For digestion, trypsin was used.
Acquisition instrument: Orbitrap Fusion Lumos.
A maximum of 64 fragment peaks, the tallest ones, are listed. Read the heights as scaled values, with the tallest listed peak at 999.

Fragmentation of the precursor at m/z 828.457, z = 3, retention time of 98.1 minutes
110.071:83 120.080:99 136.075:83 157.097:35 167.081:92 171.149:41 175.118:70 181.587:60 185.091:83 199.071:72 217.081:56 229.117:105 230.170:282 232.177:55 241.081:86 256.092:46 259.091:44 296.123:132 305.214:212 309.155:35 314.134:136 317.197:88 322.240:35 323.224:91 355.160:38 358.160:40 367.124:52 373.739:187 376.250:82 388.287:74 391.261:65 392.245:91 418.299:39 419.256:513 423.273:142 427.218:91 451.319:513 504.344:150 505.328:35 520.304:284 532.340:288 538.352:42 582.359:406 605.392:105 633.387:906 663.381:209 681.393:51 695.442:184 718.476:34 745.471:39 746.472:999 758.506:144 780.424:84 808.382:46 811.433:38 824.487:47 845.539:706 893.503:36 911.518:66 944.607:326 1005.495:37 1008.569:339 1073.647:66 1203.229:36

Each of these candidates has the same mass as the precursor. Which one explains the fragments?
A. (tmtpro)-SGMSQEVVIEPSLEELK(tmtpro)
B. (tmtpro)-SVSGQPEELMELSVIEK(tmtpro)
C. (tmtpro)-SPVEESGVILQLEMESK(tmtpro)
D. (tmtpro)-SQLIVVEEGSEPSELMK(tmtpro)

(tmtpro)-SQLIVVEEGSEPSELMK(tmtpro), option D.

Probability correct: 99%
Fragment annotation: 746.472 b4; 633.387 b3; 845.539 b5; 451.319 y1; 582.359 y2; 1008.569 y6; 944.607 b6; 520.304 b2; 305.214 intact tag; 695.442 y3; 314.134 int. SEP; 296.123 int. SEP-H2O; 229.117 int. VE; 605.392 a3; 167.081 int. PS-H2O; 392.245 b1; 427.218 int. PSEL; 241.081 int. EE-H2O; 185.091 int. PS; 199.071 int. SE-H2O; 911.518 y5; 1073.647 b7; 217.081 int. SE; 824.487 y4; 259.091 int. EE; 358.160 int. VEE; 893.503 y5-H2O; 157.097 int. PS-CO; 718.476 a4